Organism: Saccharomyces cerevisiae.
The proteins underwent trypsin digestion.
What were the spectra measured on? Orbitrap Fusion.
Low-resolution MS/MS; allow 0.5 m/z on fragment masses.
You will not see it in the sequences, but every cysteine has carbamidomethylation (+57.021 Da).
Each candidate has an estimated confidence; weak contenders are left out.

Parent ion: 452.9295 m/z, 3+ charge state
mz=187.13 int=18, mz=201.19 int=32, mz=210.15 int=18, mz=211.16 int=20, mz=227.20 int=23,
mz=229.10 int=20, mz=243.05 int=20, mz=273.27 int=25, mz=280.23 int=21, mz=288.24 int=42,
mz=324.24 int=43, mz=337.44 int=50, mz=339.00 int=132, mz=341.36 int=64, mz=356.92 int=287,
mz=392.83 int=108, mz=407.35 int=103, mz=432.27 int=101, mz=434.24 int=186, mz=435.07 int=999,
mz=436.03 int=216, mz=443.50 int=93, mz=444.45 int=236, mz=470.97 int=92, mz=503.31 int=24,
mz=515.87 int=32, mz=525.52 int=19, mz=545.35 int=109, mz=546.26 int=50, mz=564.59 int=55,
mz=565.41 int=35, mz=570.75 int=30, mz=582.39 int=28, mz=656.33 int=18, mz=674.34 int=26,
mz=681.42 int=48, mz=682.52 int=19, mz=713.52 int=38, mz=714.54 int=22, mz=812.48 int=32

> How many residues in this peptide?
It contains 12 residues.

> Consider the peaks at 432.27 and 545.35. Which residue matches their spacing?
The difference is 113.08, which corresponds to leucine or isoleucine (L/I), residue mass 113.08.

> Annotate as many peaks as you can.
432.27 y4, 545.35 y5, 273.27 y5²⁺, 444.45 y8²⁺, 229.10 b2, 713.52 b6, 812.48 b7, 435.07 y8-H2O²⁺, 582.39 b5-NH3, 546.26 y5 13C, 714.54 b6 13C

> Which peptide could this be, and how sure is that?
DIKIENVLVDAK
Est. probability: 0.99
Competing matches: none

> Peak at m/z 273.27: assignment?
You are looking at y5²⁺ at m/z 273.27, which corresponds to the last 5 residues (LVDAK), charge 2+.

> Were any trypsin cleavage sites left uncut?
Cleavage was missed after K3, for a total of 1.

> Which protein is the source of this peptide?
Serine/threonine-protein kinase AKL1 (AKL1, P38080), residues 181 to 192.